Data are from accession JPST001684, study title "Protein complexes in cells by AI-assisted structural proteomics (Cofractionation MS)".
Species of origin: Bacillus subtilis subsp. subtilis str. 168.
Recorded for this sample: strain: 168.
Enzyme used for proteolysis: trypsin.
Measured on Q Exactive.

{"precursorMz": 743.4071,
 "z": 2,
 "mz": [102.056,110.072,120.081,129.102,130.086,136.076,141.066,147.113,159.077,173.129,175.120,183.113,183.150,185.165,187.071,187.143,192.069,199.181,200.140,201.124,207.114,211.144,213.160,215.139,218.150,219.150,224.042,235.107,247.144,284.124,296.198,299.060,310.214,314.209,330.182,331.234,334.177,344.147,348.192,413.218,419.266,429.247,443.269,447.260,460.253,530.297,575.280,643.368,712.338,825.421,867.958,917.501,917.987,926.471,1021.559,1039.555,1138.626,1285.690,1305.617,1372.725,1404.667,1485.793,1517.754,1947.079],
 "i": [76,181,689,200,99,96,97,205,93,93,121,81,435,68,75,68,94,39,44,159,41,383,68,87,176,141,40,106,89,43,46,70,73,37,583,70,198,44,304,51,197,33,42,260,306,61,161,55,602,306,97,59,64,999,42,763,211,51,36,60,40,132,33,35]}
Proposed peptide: ISFVITIHDAE[Methyl]AR - 0.85 or anything else - 0.15
Modifications: methylation on E11
Chemical formula: C67H108N18O20
Monoisotopic mass: 1484.7987 Da
Backbone bonds with an ion: 10 of 12
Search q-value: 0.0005
Protein's organism: Bacillus subtilis
Stretches of unproven order: A10-A12
Fragment assignments: y8 = 926.47, y9 = 1039.56, immonium F = 120.08, y6 = 712.34, b3-H2O = 330.18, y7 = 825.42, y4 = 460.25, b3 = 348.19, b4 = 447.26, y10 = 1138.63, int. SFV = 334.18, a4 = 419.27, immonium H = 110.07, y5 = 575.28, b2 = 201.12, int. FV-CO = 219.15, y1 = 175.12, int. SF = 235.11, int. DA-CO = 159.08, a2 = 173.13, int. FV = 247.14, int. IT = 215.14, b2-H2O = 183.11, int. DA = 187.07, int. VI = 213.16, int. VI-CO = 185.17, int. IT-CO = 187.14, y12 = 1372.73, y7++ = 413.22, y11 = 1285.69, int. VIT-H2O = 296.20, int. SF-CO = 207.11, int. VIT = 314.21, b4-H2O = 429.25